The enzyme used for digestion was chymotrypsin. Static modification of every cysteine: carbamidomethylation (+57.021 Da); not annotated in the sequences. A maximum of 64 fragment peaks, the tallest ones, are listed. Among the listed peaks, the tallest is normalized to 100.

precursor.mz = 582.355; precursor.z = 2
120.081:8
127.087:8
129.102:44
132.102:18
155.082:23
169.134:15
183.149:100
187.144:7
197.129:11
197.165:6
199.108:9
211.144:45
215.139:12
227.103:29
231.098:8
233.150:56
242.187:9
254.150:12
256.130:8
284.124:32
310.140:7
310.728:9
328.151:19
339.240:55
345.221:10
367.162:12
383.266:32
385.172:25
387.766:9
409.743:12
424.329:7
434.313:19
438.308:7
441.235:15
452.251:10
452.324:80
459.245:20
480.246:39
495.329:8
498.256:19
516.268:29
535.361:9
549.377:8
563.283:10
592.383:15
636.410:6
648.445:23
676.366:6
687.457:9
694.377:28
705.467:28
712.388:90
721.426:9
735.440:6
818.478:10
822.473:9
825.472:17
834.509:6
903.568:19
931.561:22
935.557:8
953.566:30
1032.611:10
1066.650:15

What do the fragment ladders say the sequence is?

The precursor has m/z 582.355 and charge 2+, which gives a neutral mass of 1162.695 Da.

From the C-terminus, the y series, with water plus one proton (19.018) as its origin:
y1 132.102: +113.084 = L/I
y2 233.150: +101.048 = T
y4 459.245: +226.095 = possibly E + P
y5 516.268: +57.023 = G
y7 712.388: +196.120 = possibly P + V
y8 825.472: +113.084 = L/I
y9 953.566: +128.094 = K
y10 1066.650: +113.084 = L/I
The gap from the last y ion to the whole peptide (MH+) is 97.05, which corresponds to P

b series, reading in from the N-terminus, initial value a proton (1.007):
b2 211.144: +210.137 = possibly L/I + P
b3 339.240: +128.096 = K
b4 452.324: +113.084 = L/I
b5 549.377: +97.053 = P
b6 648.445: +99.068 = V
b7 705.467: +57.022 = G
b9 931.561: +226.094 = possibly E + P
b10 1032.611: +101.050 = T
The gap from the last b ion to the whole peptide (MH+, less water) is 113.08, which corresponds to L/I

Together the steps give PLKLPVG[gap 226.094]TL, with each open stretch written as its mass. L stands for leucine or isoleucine, which have the same mass.

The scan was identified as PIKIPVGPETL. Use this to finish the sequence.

226.094 = PE (calculated 226.095)
Peptide mass: 1162.696 Da (calculated).

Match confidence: 0.99
Fragment matches: 127.087 is int. GP-CO | 132.102 is y1 | 155.082 is int. GP | 169.134 is int. PV-CO | 183.149 is a2 | 197.129 is int. PV | 199.108 is int. PE-CO | 211.144 is b2 | 215.139 is y2-H2O | 227.103 is int. PE | 231.098 is int. ET | 233.150 is y2 | 242.187 is int. IK | 254.150 is int. PVG | 284.124 is int. GPE | 310.140 is int. PET-H2O | 328.151 is int. PET | 339.240 is b3 | 385.172 is int. GPET | 424.329 is a4 | 434.313 is b4-H2O | 438.308 is int. KIPV | 441.235 is y4-H2O | 452.324 is b4 | 459.245 is y4 | 480.246 is int. PVGPE | 498.256 is y5-H2O | 516.268 is y5 | 549.377 is b5 | 648.445 is b6 | 687.457 is b7-H2O | 694.377 is y7-H2O | 705.467 is b7 | 712.388 is y7 | 825.472 is y8 | 903.568 is a9 | 931.561 is b9 | 935.557 is y9-H2O | 953.566 is y9 | 1032.611 is b10 | 1066.650 is y10